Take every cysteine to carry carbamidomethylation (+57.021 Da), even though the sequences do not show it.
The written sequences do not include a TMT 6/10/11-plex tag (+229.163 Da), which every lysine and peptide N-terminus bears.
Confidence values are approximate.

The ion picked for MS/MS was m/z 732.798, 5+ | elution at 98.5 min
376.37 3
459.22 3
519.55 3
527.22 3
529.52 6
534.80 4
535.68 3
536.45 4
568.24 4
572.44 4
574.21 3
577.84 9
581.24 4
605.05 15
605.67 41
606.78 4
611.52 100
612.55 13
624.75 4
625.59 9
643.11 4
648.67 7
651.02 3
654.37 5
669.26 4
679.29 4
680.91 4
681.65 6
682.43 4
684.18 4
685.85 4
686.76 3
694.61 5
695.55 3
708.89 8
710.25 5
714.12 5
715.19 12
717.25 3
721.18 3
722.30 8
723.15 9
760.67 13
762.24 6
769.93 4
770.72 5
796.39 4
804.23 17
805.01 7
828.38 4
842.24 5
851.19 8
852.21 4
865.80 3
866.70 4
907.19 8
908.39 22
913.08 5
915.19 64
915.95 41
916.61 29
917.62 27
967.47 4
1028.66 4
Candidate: TPALS(+79.97)PQRPLTTQQPQSGTLKEPDSSK
Match confidence: fair, 65%
Next best: TPALSPQRPLTT(+79.97)QQPQSGTLKEPDSSK [speculative, 10%]; TPALSPQRPLT(+79.97)TQQPQSGTLKEPDSSK [speculative, 10%]
Protein: Synapsin-2 (Syn2, Q64332) | Residues: 422-448 | Species: Mus musculus | Precursor neutral mass: 3658.954 Da
Peak labels under the best match: 376.37 (y1 +K), 760.67 (y10^2), 804.23 (y11^2 +S), 916.61 (y13^2 +PQ), 611.52 (y13^3), 915.19 (b14^2)

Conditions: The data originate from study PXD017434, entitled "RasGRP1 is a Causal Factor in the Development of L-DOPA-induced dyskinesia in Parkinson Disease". The sample analysed here came from Mus musculus. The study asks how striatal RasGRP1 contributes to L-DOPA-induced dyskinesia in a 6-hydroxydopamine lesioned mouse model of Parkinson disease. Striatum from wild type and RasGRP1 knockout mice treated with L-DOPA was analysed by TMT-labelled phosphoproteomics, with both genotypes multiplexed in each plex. Conditions of this sample: material: striatum; treatment: L-DOPA; extract: phosphopeptide enrichment (Fe-NTA). Proteins were digested with trypsin. Tandem mass spectra were obtained on Orbitrap Fusion by means of CID fragmentation. Fragment m/z values are accurate only to about 0.5.